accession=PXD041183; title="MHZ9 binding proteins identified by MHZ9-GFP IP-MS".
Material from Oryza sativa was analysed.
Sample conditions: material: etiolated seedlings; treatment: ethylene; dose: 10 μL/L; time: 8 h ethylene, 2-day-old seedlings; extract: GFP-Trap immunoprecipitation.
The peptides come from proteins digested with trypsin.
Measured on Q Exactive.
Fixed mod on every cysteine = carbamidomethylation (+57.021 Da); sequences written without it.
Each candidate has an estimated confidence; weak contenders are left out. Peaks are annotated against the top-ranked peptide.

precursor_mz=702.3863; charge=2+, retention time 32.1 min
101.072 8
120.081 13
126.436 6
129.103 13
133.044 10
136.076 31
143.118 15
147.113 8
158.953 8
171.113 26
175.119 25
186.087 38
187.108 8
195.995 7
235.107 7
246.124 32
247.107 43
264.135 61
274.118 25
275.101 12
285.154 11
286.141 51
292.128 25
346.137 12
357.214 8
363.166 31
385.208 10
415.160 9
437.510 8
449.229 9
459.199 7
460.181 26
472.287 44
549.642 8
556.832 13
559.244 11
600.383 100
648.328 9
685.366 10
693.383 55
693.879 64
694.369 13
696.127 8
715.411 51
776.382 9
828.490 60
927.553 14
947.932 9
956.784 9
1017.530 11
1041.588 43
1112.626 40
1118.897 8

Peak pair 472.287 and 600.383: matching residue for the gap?
The residue mass of lysine (K) is 128.095, which matches the gap of 128.096.

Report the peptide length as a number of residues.
Residue count: 12.

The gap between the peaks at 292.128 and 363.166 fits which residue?
Here the gap is 71.038, a match for alanine (A) with its residue mass of 71.037.

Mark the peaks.
a1 (101.072); immonium Y (136.076); y1 (175.119); int AN (186.087); int YA (235.107); a2 (264.135); b2-H2O (274.118); b2-NH3 (275.101); int ANV (285.154); b2 (292.128); b3-NH3 (346.137); int LDK (357.214); b3 (363.166); b4-H2O (459.199); b4-NH3 (460.181); y4 (472.287); y10++ (556.832); b5-NH3 (559.244); y5 (600.383); prec-H2O++ (693.383); prec-NH3++ (693.879); y6 (715.411); y7 (828.490); y8 (927.553); y9 (1041.588); y10 (1112.626)

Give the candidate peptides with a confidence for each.
QYANVLDKPLSR (prob. 99%)

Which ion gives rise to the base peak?
The annotation at m/z 600.383 is y5, which stands for the last 5 residues (KPLSR), charge 1+.